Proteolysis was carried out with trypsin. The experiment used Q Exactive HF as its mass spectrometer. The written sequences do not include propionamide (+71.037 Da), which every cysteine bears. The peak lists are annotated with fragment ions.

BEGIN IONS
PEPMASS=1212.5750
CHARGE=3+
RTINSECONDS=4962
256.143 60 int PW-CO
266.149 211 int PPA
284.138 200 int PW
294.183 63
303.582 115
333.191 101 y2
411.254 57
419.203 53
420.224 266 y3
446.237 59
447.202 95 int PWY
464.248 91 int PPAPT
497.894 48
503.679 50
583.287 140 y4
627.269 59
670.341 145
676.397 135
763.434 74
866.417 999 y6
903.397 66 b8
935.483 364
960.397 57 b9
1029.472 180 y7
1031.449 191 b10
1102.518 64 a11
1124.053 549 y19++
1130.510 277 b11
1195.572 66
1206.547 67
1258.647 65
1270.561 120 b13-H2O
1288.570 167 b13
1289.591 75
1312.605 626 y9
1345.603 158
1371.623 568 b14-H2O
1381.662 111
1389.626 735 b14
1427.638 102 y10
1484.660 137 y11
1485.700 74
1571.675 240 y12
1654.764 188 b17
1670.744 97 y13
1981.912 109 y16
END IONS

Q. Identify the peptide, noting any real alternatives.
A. DLDFSTSHGAVSATPPAPTLVSGDPWYPWYSWK (very high, 99%)

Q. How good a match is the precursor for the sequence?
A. A theoretical m/z of 1212.5754 puts the error at -0.4 ppm.

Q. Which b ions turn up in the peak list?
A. b8, b9, b10, b11, b13, b14 and b17.

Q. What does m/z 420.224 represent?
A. The m/z 420.224 peak is y3, meaning the last 3 residues (SWK), charge 1+.

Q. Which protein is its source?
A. Small ribosomal subunit protein mS40 (MRPS18B, P82918), residues 174 to 206 (shared; other genes: 1).